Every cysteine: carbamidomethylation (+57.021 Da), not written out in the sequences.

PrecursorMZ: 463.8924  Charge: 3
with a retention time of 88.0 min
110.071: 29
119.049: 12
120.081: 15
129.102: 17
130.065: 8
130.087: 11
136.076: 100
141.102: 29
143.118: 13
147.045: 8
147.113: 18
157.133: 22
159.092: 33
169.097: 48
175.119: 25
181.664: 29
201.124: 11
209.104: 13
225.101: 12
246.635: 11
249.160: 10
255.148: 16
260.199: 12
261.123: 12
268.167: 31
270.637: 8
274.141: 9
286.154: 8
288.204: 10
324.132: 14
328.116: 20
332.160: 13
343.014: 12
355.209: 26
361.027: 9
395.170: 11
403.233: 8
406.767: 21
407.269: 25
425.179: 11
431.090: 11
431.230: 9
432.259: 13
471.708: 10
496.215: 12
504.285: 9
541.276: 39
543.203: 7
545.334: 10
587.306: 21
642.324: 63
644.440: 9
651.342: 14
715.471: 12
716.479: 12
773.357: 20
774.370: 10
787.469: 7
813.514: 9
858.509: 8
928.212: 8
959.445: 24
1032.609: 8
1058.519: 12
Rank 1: YPAVWMTGEHAK, confident
Mass error: +0.5 ppm; Backbone bonds with an ion: 8 of 11; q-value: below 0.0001; Protein: Iron-sulfur cluster assembly SufBD family protein Rv1461 (Rv1461, P9WFP7); Location: 680-691; Protein's organism: Mycobacterium tuberculosis; Neutral mass: 1388.655 Da; Residues whose order the peaks leave open: Y1-P2, G8-E9, H10-A11
Assignments:
  110.07 imm(H)
  129.10 y1-H2O+
  130.09 y1-NH3+
  136.08 imm(Y)
  147.11 y1+
  159.09 imm(W)
  201.12 y2-NH3+
  261.12 b2+
  268.17 internal-PAV
  324.13 internal-GEH
  332.16 b3+
  355.21 y3+
  395.17 internal-GEHA
  403.23 a4+
  425.18 internal-TGEH
  431.23 b4+
  471.71 y8-NH3++
  541.28 y5+
  642.32 y6+
  773.36 y7+
  959.45 y8+
  1058.52 y9+

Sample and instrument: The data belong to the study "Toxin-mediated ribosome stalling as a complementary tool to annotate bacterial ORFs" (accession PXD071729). The sample under study is from Mycobacterium tuberculosis H37Rv. The digest was prepared with trypsin. The instrument in this experiment was Orbitrap Eclipse.